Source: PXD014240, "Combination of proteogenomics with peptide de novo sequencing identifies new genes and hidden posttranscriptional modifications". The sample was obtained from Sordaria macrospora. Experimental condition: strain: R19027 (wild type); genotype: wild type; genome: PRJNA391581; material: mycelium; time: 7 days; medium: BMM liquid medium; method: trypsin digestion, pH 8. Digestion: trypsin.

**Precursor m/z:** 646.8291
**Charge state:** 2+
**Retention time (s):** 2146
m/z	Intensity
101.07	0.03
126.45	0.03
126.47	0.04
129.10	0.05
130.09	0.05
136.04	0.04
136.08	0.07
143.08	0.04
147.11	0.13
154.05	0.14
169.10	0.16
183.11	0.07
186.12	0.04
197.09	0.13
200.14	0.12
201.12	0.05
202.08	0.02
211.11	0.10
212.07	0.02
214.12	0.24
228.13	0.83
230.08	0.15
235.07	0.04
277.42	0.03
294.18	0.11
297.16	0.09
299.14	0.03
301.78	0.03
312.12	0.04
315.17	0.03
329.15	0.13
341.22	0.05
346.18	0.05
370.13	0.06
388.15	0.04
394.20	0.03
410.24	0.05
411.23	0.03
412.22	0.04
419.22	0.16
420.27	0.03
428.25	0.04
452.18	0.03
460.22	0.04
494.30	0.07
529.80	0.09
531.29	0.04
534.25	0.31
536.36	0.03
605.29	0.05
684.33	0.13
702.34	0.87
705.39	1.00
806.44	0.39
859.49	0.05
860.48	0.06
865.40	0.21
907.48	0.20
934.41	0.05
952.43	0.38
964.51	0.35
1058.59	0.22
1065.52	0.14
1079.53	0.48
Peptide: VNDGTTPNSLFK
Posterior probability: 99%
Theoretical neutral mass: 1291.6408 Da | Error: +2.2 ppm | Intensity explained: 41% | Taxon: Sordaria macrospora | Measured neutral mass: 1291.644 Da | Stretches of unproven order: V1-N2, P7-N8, S9-L10
Fragment annotation: 147.11 = y1, 294.18 = y2, 494.30 = y4, 705.39 = y6, 806.44 = y7, 907.48 = y8, 964.51 = y9, 1079.53 = y10, 214.12 = b2, 329.15 = b3, 129.10 = y1-H2O, 130.09 = y1-NH3, 197.09 = b2-NH3, 312.12 = b3-NH3, 186.12 = a2, 297.16 = int(NSL-H2O), 299.14 = int(PNS), 315.17 = int(NSL), 388.15 = int(NDGT), 412.22 = int(PNSL)